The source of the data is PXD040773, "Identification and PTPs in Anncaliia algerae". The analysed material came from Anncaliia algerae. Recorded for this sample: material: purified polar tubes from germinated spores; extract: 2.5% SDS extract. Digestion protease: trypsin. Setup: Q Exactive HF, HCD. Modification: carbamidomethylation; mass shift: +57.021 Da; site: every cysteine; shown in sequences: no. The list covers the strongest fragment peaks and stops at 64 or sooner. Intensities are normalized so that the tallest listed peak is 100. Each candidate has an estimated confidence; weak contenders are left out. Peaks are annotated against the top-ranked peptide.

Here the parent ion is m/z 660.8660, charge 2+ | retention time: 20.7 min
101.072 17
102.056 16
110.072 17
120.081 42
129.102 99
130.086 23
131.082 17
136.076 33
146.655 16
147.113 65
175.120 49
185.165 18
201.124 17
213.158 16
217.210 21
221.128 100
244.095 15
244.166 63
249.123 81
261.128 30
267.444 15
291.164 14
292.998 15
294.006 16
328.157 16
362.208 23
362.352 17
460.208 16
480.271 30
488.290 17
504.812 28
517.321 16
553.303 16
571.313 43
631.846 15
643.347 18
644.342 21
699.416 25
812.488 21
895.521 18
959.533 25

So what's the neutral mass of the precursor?
1319.717 Da, i.e. (m/z − 1.00728) × 2.

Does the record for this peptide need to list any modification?
Yes. The peptide carries the following: oxidation on M4.

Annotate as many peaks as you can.
147.113 [y1], 244.166 [y2], 571.313 [y5], 699.416 [y6], 812.488 [y7], 959.533 [y8], 480.271 [y8^2], 249.123 [b2], 362.208 [b3], 129.102 [y1-18], 130.086 [y1-17], 553.303 [y5-18], 895.521 [y8-64], 221.128 [a2], 261.128 [internal IM[Oxidation]], 102.056 [imm E], 120.081 [imm F]

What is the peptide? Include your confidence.
TFIM[Oxidation]LKPETPK
Assignment confidence: 99%

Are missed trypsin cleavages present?
It has none.

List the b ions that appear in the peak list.
b2 and b3.